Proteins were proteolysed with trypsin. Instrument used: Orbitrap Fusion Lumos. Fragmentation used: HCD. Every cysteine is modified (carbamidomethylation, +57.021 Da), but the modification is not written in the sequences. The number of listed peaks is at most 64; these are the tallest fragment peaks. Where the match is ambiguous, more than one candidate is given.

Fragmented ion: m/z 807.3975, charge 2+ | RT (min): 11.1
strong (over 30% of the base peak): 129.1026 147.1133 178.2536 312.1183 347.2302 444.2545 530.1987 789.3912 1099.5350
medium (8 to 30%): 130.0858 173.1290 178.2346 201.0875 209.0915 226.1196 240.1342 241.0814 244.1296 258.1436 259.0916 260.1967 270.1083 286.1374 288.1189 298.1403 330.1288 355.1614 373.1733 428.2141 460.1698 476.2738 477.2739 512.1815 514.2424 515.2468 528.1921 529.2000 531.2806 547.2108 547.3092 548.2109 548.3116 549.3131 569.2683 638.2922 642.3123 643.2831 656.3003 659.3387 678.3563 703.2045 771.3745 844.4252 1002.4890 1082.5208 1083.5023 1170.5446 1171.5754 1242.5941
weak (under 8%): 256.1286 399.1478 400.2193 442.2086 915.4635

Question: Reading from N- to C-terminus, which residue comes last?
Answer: Lysine, written K.

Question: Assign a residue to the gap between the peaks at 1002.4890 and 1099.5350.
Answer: Gap: 97.0460 | Match: proline (P) | Residue mass: 97.0528

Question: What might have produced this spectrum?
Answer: DKEAAPSAGQQSPAEK 0.90

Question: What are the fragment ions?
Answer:
y1	147.1133
y5	531.2806
y6	659.3387
y8	844.4252
y9	915.4635
y10	1002.4890
y11	1099.5350
b2	244.1296
b3	373.1733
b5	515.2468
b11	1083.5023
b12	1170.5446
y1-H2O	129.1026
y1-NH3	130.0858
y2-H2O	258.1436
y6-NH3	642.3123
y11-NH3	1082.5208
b2-H2O	226.1196
b3-H2O	355.1614
internal-AAP	240.1342
internal-APS	256.1286
internal-PAE	298.1403
internal-KEAA	400.2193
internal-PSAGQQ	569.2683

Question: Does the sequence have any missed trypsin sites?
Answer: 1: after K2.

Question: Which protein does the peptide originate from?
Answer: Translation initiation factor IF-2 (infB, Q2RJM5), residues 228 to 243; number of other genes with the same peptide: 1.

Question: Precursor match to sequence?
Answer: Calc. m/z 807.3919, error +6.9 ppm.

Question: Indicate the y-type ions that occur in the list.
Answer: y1, y5, y6, y8, y9, y10 and y11.